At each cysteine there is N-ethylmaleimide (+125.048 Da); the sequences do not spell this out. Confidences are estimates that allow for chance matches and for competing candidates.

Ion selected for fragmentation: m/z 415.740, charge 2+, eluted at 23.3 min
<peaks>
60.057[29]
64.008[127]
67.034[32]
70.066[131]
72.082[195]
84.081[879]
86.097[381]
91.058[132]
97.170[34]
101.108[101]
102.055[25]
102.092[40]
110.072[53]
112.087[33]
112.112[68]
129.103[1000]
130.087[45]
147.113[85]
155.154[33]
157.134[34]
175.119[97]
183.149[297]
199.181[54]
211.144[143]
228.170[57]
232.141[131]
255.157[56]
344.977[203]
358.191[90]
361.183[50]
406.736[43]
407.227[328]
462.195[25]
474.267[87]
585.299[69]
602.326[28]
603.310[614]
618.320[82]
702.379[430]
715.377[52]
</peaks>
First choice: KVEIEGR
Posterior probability: 99%
Competing matches: n/a
Chemical formula: C35H63N11O12 | Calculated monoisotopic mass: 829.4658 Da | Explained intensity: 57% | Backbone bonds with an ion: 6 of 6 | Protein: Karst, isoform E (kst, A8JNJ6)
Ion assignments: 72.082 -> imm V | 84.081 -> imm K-NH3 | 86.097 -> imm L/I | 101.108 -> a1 | 102.055 -> imm E | 112.087 -> imm R-NH3 | 175.119 -> y1 | 211.144 -> b2-NH3 | 228.170 -> b2 | 232.141 -> y2 | 361.183 -> y3 | 406.736 -> precursor-H2O^2 | 407.227 -> precursor-NH3^2 | 474.267 -> y4 | 585.299 -> y5-H2O | 603.310 -> y5 | 702.379 -> y6

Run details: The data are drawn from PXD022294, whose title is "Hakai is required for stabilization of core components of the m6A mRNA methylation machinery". The sample comes from Drosophila melanogaster. S2R+ cells depleted by dsRNA over 6 days, MG132 for 6 h before RIPA lysis; SILAC heavy/light lysates mixed 1:1, in-gel trypsin digestion, C18 StageTips; LC-MS/MS on Q Exactive Plus, MaxQuant quantification. Experimental condition: strain: S2R+; material: cells; genotype: control knockdown (lacZ dsRNA). The digesting enzyme was trypsin. The spectra come from Q Exactive Plus, and fragmentation was by HCD.